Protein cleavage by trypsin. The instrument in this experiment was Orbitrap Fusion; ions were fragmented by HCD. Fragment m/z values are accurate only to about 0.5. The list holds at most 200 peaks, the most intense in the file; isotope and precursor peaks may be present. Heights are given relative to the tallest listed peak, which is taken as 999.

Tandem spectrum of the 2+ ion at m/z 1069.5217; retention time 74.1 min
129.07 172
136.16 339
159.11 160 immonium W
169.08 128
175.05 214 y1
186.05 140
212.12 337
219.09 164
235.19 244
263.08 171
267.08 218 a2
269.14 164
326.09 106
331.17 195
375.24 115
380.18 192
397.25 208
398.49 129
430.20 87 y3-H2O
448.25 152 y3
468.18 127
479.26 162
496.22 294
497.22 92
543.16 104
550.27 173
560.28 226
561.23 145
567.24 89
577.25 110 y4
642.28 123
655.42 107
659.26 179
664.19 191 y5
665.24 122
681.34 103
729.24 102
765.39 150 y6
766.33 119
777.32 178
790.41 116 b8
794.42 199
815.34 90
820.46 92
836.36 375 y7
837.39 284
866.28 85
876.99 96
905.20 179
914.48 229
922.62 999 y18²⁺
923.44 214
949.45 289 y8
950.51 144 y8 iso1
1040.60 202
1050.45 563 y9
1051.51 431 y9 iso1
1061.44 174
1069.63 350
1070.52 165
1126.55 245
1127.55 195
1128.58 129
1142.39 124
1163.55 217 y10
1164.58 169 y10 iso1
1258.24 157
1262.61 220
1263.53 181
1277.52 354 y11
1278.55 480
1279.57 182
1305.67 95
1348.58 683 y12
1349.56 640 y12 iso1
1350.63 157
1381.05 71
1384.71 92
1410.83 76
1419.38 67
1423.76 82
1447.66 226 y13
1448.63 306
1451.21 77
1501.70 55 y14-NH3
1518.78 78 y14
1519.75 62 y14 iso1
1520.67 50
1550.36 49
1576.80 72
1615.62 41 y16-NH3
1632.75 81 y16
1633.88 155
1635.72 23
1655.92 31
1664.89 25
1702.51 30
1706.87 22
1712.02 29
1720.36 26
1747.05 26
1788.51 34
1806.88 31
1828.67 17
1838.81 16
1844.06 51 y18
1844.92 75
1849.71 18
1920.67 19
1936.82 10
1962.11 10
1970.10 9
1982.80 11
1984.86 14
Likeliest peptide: YMPNGGAVANITLATSESWR, 0.99
Elemental formula: C93H144N26O30S; Monoisotopic mass: 2137.0262 Da; Precursor mass error: +1.2 ppm; Intensity explained: 38%; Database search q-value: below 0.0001; Neutral mass: 2137.029 Da; Order not shown by the fragments: Y1-M2, P3-N4, S18-W19